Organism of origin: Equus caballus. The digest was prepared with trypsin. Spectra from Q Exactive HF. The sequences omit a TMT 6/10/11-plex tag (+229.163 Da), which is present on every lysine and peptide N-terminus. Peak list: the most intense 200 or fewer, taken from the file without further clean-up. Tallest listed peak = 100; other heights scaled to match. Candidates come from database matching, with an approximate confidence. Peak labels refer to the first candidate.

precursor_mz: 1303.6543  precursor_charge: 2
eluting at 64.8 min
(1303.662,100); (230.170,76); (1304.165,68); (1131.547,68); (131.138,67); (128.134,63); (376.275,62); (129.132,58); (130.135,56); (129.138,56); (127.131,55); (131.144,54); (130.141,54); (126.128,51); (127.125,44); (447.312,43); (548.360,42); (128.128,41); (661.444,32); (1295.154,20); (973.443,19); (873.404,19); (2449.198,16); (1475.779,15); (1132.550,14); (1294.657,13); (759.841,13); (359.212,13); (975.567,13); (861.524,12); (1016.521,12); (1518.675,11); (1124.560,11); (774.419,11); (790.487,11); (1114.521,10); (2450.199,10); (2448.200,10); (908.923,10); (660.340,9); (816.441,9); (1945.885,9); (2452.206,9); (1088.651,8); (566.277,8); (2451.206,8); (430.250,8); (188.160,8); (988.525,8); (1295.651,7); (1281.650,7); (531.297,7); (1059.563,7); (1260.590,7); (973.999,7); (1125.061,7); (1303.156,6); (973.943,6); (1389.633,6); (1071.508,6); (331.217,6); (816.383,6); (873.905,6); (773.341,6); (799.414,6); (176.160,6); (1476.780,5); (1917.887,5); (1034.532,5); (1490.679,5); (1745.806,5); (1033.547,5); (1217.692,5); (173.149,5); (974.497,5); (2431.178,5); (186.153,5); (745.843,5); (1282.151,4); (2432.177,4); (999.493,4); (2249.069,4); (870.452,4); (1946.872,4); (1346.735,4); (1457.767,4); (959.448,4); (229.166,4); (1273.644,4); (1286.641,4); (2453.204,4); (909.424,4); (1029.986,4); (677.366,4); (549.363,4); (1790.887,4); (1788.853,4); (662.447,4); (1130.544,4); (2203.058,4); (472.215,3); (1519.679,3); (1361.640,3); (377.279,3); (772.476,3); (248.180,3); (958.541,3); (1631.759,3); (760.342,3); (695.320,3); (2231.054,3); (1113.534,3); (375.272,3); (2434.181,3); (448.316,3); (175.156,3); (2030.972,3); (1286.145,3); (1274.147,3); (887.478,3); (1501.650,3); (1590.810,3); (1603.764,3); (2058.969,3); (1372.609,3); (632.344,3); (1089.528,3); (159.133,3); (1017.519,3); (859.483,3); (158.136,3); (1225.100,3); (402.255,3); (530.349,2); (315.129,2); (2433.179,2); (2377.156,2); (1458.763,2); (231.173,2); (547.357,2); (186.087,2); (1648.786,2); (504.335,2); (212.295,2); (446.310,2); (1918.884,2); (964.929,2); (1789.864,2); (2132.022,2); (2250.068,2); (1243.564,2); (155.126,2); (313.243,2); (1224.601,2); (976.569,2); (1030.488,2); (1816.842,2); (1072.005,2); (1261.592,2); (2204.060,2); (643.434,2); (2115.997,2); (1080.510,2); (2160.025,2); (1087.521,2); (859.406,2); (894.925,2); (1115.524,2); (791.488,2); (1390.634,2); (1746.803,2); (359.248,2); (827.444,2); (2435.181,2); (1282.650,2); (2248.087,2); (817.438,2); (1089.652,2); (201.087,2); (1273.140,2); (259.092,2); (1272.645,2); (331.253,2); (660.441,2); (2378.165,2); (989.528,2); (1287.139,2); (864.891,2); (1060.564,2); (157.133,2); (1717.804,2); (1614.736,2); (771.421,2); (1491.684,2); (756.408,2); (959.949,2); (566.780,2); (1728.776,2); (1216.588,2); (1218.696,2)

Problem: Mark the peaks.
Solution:
m/z 376.275: y1
m/z 447.312: y2
m/z 548.360: y3
m/z 661.444: y4
m/z 790.487: y5
m/z 861.524: y6
m/z 975.567: y7
m/z 1088.651: y8
m/z 1217.692: y9
m/z 1346.735: y10
m/z 1475.779: y11
m/z 1590.810: y12
m/z 1790.887: y14
m/z 973.999: y15++
m/z 1124.560: y18++
m/z 359.212: b1
m/z 430.250: b2
m/z 531.297: b3
m/z 660.340: b4
m/z 816.441: b5
m/z 887.478: b6
m/z 1016.521: b7
m/z 1131.547: b8
m/z 1260.590: b9
m/z 1389.633: b10
m/z 695.320: b10++
m/z 1518.675: b11
m/z 759.841: b11++
m/z 1631.759: b12
m/z 816.383: b12++
m/z 1745.806: b13
m/z 873.404: b13++
m/z 1816.842: b14
m/z 908.923: b14++
m/z 1945.885: b15
m/z 973.443: b15++
m/z 2058.969: b16
m/z 1029.986: b16++
m/z 2160.025: b17
m/z 1080.510: b17++
m/z 2231.054: b18
m/z 359.248: y1-NH3
m/z 530.349: y3-H2O
m/z 643.434: y4-H2O
m/z 772.476: y5-H2O
m/z 958.541: y7-NH3
m/z 1457.767: y11-H2O
m/z 799.414: b5-NH3
m/z 870.452: b6-NH3
m/z 999.493: b7-NH3
m/z 1113.534: b8-H2O
m/z 1114.521: b8-NH3
m/z 1243.564: b9-NH3
m/z 1372.609: b10-NH3
m/z 1501.650: b11-NH3
m/z 1614.736: b12-NH3
m/z 1728.776: b13-NH3
m/z 864.891: b13-NH3++
m/z 964.929: b15-NH3++
m/z 1071.508: b17-H2O++
m/z 331.217: a1
m/z 402.255: a2
m/z 632.344: a4
m/z 859.483: a6
m/z 988.525: a7
m/z 1361.640: a10
m/z 1490.679: a11
m/z 1603.764: a12
m/z 1717.804: a13
m/z 1788.853: a14
m/z 1917.887: a15
m/z 2030.972: a16
m/z 2132.022: a17
m/z 2203.058: a18
m/z 1294.657: prec-H2O++
m/z 1303.662: prec++
m/z 186.087: int. NA
m/z 201.087: int. AE
m/z 259.092: int. EE
m/z 315.129: int. NAE
m/z 472.215: int. RAED
m/z 230.170: cleaved tag
m/z 126.128: tag reporter
m/z 127.125: tag reporter
m/z 127.131: tag reporter
m/z 128.128: tag reporter
m/z 128.134: tag reporter
m/z 129.132: tag reporter
m/z 129.138: tag reporter
m/z 130.135: tag reporter
m/z 130.141: tag reporter
m/z 131.138: tag reporter
m/z 131.144: tag reporter
m/z 231.173: cleaved tag isotope
m/z 377.279: y1 isotope
m/z 448.316: y2 isotope
m/z 549.363: y3 isotope
m/z 662.447: y4 isotope
m/z 760.342: b11++ isotope
m/z 791.488: y5 isotope
m/z 817.438: b5 isotope
m/z 873.905: b13++ isotope
m/z 909.424: b14++ isotope
m/z 973.943: b15++ isotope
m/z 974.497: y15++ isotope
m/z 976.569: y7 isotope
m/z 989.528: a7 isotope
m/z 1017.519: b7 isotope
m/z 1030.488: b16++ isotope
m/z 1072.005: b17-H2O++ isotope
m/z 1089.652: y8 isotope
m/z 1115.524: b8-NH3 isotope
m/z 1125.061: y18++ isotope
m/z 1132.550: b8 isotope
m/z 1218.696: y9 isotope
m/z 1261.592: b9 isotope
m/z 1295.154: prec-H2O++ isotope
m/z 1295.651: prec-H2O++ 2nd isotope
m/z 1304.165: prec++ isotope
m/z 1390.634: b10 isotope
m/z 1458.763: y11-H2O isotope
m/z 1476.780: y11 isotope
m/z 1491.684: a11 isotope
m/z 1519.679: b11 isotope
m/z 1746.803: b13 isotope
m/z 1789.864: a14 isotope
m/z 1918.884: a15 isotope
m/z 1946.872: b15 isotope
m/z 2204.060: a18 isotope

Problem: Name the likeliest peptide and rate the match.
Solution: EATERAEDEEEINAELTAK
Estimated probability: 0.99